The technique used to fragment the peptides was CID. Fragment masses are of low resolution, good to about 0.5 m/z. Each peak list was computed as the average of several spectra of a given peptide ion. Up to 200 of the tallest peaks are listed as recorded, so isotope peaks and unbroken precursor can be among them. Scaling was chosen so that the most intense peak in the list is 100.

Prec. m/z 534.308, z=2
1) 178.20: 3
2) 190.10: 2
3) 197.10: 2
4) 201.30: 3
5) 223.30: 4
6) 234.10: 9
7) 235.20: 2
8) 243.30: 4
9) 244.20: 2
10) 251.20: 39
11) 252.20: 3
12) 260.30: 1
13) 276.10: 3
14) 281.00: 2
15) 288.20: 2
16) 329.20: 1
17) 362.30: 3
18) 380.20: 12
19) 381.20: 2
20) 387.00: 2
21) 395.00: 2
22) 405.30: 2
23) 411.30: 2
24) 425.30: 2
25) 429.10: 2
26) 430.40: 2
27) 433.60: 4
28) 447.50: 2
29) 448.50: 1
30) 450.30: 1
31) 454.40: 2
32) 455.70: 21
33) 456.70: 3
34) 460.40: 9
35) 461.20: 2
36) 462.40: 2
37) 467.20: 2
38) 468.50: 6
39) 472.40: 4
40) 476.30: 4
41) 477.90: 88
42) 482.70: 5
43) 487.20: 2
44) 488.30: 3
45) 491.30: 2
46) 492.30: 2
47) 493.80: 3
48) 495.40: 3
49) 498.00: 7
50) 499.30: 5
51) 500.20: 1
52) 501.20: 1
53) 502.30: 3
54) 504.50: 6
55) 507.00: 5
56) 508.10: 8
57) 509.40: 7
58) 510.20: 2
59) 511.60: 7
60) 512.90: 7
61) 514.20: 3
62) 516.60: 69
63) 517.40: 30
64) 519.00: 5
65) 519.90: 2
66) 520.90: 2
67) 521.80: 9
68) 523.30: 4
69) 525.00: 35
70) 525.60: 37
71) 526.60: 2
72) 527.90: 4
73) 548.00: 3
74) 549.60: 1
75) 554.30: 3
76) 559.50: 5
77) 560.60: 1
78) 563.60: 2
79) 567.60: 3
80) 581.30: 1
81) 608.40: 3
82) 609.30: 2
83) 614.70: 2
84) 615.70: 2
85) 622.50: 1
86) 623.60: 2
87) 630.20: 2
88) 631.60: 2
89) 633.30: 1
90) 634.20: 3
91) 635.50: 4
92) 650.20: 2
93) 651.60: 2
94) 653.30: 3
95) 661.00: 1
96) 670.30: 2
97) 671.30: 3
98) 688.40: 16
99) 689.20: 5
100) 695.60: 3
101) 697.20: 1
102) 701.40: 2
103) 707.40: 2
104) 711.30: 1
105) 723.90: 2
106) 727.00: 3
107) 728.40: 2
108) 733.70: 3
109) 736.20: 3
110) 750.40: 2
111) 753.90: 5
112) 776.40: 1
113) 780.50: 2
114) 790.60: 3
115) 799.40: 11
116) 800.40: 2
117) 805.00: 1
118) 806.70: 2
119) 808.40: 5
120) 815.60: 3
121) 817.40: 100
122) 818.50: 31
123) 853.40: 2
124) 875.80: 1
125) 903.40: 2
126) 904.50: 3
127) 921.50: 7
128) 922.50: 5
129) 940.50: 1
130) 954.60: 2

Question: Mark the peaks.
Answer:
| m/z | ion |
|---|---|
| 460.40 | y4 |
| 688.40 | y6 |
| 817.40 | y7 |
| 477.90 | y8^2+ |
| 251.20 | b2 |
| 380.20 | b3 |
| 608.40 | b5 |
| 808.40 | b7 |
| 921.50 | b8 |
| 799.40 | y7-H2O |
| 234.10 | b2-NH3 |
| 525.60 | p-H2O^2+ |
| 381.20 | b3 isotope |
| 461.20 | y4 isotope |
| 609.30 | b5 isotope |
| 818.50 | y7 isotope |
| 922.50 | b8 isotope |

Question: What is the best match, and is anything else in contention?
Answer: {"LHEEVSLLK": 0.99}

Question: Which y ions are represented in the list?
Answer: y4, y6, y7 and y8.